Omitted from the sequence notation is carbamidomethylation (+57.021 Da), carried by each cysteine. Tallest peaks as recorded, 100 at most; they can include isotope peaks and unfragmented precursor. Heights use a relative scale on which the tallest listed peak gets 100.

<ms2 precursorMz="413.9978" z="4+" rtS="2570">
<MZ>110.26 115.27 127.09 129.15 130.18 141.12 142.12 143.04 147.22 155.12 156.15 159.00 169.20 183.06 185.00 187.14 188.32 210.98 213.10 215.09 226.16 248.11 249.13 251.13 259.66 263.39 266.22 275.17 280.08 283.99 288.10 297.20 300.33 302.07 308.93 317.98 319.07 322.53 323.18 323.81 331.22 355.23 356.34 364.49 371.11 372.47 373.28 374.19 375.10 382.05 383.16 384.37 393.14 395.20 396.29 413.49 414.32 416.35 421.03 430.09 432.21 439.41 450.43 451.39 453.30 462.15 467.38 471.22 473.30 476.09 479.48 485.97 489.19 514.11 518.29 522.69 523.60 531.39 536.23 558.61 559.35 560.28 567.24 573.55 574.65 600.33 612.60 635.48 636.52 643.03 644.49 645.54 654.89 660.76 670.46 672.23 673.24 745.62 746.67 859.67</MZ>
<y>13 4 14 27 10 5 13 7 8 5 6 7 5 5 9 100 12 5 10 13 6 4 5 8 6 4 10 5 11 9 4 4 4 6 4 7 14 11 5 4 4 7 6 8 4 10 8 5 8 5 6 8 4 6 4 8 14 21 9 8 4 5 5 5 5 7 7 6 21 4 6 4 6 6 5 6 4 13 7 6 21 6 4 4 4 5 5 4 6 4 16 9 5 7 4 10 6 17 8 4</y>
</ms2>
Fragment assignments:
129.15 y_1-H2O
416.35 y_3
745.62 y_6
644.49 y_5
531.39 y_4
266.22 y_4(2+)
645.54 y_5 13C
746.67 y_6 13C
147.22 y_1
467.38 b_5
Candidate: LKPGAAAGEITLDLRK (99%)
Modifications: none | Elemental formula: C73H129N21O22 | Monoisotopic mass: 1651.9621 Da | Explained intensity: 16% | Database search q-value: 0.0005 | Source protein: Uncharacterized protein (KEC54_08730, A0AAX3WJ37) | Location: 401-416 | Species: Methylorubrum extorquens

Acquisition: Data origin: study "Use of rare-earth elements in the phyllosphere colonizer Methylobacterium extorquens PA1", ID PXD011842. Species sampled: Methylorubrum extorquens PA1. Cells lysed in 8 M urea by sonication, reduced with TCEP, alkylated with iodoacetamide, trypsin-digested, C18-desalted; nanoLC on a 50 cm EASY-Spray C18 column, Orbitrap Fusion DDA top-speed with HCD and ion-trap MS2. Recorded for this sample: strain: PA1; material: bacterial cells. Proteins were subjected to digestion with trypsin. Spectra were acquired by HCD fragmentation; the instrument was Orbitrap Fusion. Low-resolution MS/MS; allow 0.5 m/z on fragment masses.